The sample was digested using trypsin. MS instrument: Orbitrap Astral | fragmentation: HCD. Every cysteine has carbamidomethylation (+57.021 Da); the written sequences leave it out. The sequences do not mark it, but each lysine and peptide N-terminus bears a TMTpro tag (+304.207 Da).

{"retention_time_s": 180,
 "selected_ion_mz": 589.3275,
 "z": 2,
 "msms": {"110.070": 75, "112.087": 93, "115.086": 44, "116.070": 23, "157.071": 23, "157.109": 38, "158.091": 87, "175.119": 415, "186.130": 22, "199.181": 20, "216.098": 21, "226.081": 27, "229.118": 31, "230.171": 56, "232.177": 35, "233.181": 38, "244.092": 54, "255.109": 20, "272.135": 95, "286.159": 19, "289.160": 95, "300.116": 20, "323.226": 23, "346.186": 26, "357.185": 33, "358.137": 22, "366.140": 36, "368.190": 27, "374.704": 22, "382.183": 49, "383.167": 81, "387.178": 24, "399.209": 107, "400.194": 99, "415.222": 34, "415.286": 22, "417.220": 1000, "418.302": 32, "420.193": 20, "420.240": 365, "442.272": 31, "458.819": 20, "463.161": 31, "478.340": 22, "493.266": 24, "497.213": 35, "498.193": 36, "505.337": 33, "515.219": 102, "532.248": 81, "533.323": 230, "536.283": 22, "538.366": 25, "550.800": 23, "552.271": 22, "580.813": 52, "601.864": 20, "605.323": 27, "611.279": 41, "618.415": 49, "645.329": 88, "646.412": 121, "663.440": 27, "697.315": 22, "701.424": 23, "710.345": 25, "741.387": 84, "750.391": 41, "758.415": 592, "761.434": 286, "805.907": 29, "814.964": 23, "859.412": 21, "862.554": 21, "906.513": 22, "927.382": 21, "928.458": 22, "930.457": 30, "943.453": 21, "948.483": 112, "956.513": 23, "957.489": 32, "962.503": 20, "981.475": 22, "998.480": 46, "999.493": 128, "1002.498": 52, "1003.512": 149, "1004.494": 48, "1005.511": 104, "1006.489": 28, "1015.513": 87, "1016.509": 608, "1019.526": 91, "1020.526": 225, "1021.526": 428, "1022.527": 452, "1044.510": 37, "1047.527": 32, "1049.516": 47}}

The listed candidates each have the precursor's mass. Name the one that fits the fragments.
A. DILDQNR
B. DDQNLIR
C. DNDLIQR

Answer: A (DILDQNR).

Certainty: 99%
Matched peaks:
112.09 → R-NH3 immonium
157.11 → y1-H2O
158.09 → y1-NH3
175.12 → y1
216.10 → int DQ-CO
229.12 → int LD
244.09 → int DQ
272.14 → y2-NH3
289.16 → y2
358.14 → int DQN
399.21 → y3-H2O
400.19 → y3-NH3
417.22 → y3
420.24 → b1
515.22 → y4-NH3
532.25 → y4
533.32 → b2
580.81 → parent-NH3++
618.42 → a3
645.33 → y5
646.41 → b3
741.39 → y6-NH3
758.42 → y6
761.43 → b4